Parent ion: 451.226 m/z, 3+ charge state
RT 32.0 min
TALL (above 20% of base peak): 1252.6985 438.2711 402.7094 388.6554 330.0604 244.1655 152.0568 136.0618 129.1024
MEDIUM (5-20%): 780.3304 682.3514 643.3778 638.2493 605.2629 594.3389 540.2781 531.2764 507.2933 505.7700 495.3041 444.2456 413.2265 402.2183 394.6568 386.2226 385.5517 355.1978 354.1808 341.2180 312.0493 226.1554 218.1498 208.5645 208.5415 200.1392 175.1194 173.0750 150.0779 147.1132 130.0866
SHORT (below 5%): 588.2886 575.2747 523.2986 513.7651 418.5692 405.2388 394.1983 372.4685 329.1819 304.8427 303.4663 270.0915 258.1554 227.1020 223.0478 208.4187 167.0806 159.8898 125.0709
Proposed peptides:
#1 KVS(+79.97)ADGAAKAEPK: 0.99
Monoisotopic mass: 1350.6544 Da
Cleavages seen: 7 of 12
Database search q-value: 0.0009
From protein: Non-histone chromosomal protein HMG-14 (Hmgn1, P18608)
Residues: 5-17
Taxon: Mus musculus
Residues whose order the peaks leave open: K1-D5, A10-E11
Peak assignments: 129.10 = y1-H2O | 130.09 = y1-NH3 | 147.11 = y1 | 226.16 = y2-H2O | 244.17 = y2 | 329.18 = int KAE | 355.20 = y3-H2O | 386.22 = y8++ | 418.57 = p-H3PO4+++ | 444.25 = y4 | 505.77 = b11-H3PO4++ | 513.77 = y11-H3PO4++ | 540.28 = b6-H3PO4 | 638.25 = b6 | 643.38 = y6 | 682.35 = b8-H3PO4 | 780.33 = b8

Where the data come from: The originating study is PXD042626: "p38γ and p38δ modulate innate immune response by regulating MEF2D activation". Taxon: Mus musculus. The proteins underwent trypsin digestion. Instrument of acquisition: Q Exactive HF.